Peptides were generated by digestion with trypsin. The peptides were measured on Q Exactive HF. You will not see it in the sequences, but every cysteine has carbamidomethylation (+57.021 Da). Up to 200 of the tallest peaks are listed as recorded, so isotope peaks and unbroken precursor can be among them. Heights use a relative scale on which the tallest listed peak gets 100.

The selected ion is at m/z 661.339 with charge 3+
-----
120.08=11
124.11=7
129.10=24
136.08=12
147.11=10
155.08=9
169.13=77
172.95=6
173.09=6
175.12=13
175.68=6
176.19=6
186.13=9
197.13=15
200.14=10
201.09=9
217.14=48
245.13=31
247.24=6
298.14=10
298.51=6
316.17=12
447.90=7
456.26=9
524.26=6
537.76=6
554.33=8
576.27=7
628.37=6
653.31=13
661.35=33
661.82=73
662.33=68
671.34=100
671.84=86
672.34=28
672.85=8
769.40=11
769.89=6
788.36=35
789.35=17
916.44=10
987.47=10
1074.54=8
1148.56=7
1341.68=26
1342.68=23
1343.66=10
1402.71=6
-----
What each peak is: 175.12 y1; 576.27 y5; 788.36 y7; 916.44 y8; 987.47 y9; 1074.54 y10; 537.76 y10++; 1341.68 y13; 671.34 y13++; 769.40 y15++; 245.13 b2; 316.17 b3; 524.26 b5-H2O; 217.14 a2; 155.08 internal-PG; 169.13 internal-PV-CO; 173.09 internal-AE-CO; 197.13 internal-PV; 200.14 internal-AK; 201.09 internal-AE; 298.14 internal-AEP; 554.33 internal-PGISAK; 671.84 y13++ isotope; 672.34 y13++ 2nd isotope; 672.85 y13++ 3rd isotope; 1342.68 y13 isotope
ID: LMAEPVPGISAKPDESNAR
Conf.: 0.99
Modified residues: none | Chemical formula: C84H140N24O29S | Theoretical neutral mass: 1980.9939 Da | Matched intensity: 63% | Cleavages seen: 10 of 18 | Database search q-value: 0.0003 | Observed mass: 1980.995 Da